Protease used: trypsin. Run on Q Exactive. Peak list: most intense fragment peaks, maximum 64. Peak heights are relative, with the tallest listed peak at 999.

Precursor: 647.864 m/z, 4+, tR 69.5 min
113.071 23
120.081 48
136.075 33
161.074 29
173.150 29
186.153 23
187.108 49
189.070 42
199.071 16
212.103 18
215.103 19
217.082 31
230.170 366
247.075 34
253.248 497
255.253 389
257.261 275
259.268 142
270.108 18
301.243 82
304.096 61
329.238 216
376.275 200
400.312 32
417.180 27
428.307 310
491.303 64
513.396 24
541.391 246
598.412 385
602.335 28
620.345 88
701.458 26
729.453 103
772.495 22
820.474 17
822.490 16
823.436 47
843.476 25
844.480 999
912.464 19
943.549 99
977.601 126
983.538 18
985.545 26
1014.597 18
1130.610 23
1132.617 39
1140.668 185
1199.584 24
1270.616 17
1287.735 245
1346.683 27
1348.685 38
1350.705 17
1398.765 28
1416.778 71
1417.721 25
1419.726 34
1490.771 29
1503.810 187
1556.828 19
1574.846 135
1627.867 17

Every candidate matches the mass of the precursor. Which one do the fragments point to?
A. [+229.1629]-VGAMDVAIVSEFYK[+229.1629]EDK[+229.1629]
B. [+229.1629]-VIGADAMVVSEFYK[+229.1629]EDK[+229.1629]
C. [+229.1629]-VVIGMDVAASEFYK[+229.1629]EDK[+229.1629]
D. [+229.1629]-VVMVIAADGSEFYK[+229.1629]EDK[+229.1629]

Answer: C

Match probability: 0.99
Assigned peaks: 844.480 b6; 598.412 b4; 230.170 cleaved tag; 428.307 b2; 541.391 b3; 1287.735 y6; 329.238 b1; 376.275 y1; 1503.810 y8; 1140.668 y5; 1574.846 y9; 977.601 y4; 729.453 b5; 943.549 b7; 620.345 y3; 301.243 a1; 1416.778 y7; 491.303 y2; 304.096 int. GMD; 187.108 int. DV-CO; 120.081 F immonium; 189.070 int. GM; 247.075 int. MD; 136.075 Y immonium; 400.312 a2; 217.082 int. SE; 161.074 int. GM-CO; 602.335 y3-H2O; 1398.765 y7-H2O; 417.180 int. IGMD; 701.458 a5; 513.396 a3; 1130.610 y16++; 215.103 int. DV; 1556.828 y9-H2O; 1627.867 y10-H2O; 199.071 int. SE-H2O